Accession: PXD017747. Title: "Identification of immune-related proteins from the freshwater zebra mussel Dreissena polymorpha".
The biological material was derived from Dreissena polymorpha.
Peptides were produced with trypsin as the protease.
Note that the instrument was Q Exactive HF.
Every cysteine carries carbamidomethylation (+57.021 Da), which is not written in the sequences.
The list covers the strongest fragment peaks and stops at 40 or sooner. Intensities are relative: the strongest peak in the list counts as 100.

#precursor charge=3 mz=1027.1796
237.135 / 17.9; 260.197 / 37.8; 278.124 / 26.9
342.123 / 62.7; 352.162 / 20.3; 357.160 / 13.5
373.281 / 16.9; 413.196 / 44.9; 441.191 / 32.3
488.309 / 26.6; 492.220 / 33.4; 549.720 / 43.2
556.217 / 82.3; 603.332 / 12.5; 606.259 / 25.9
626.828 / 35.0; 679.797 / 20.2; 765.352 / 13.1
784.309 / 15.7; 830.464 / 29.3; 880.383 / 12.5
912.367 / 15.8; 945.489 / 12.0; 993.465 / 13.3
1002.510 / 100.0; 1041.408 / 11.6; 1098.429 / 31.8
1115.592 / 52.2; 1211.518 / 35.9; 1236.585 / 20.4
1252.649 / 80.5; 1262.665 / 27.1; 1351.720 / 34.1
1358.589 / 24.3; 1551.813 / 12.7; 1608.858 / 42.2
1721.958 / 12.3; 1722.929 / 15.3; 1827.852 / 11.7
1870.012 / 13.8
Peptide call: M(+15.99)GHVDPMQEGLFIGSLVHIGDVQDDILK
Confidence in the match: firm, 99%
Alternatives: -
Mods: oxidation on M1
Formula: C135H215N35O43S2
Calculated monoisotopic mass: 3078.5154 Da
Error: +0.5 ppm
Bond coverage: 20 of 27
Protein match: Vitellogenin domain-containing protein (DPMN_192633, A0A9D4BFA6)
Taxon: Dreissena polymorpha
Precursor neutral mass: 3078.517 Da
Residues whose order the peaks leave open: M1-H3, P6-M7, G14-L16, V22-Q23, L27-K28
Ion assignments: 237.14: HV internal, 260.20: y2, 278.12: b3-CH4SO, 342.12: b3, 352.16: HVD internal, 357.16: PMQ internal, 373.28: y3, 413.20: a4, 441.19: b4, 488.31: y4, 492.22: b5-CH4SO, 549.72: b10++, 556.22: b5, 603.33: y5, 606.26: b11++, 626.83: y11++, 679.80: b12++, 784.31: b7, 830.46: y7, 912.37: b8, 945.49: y8, 1002.51: y9, 1041.41: b9, 1098.43: b10, 1115.59: y10, 1211.52: b11, 1252.65: y11, 1262.67: y23++, 1351.72: y12, 1358.59: b12, 1608.86: y15, 1721.96: y16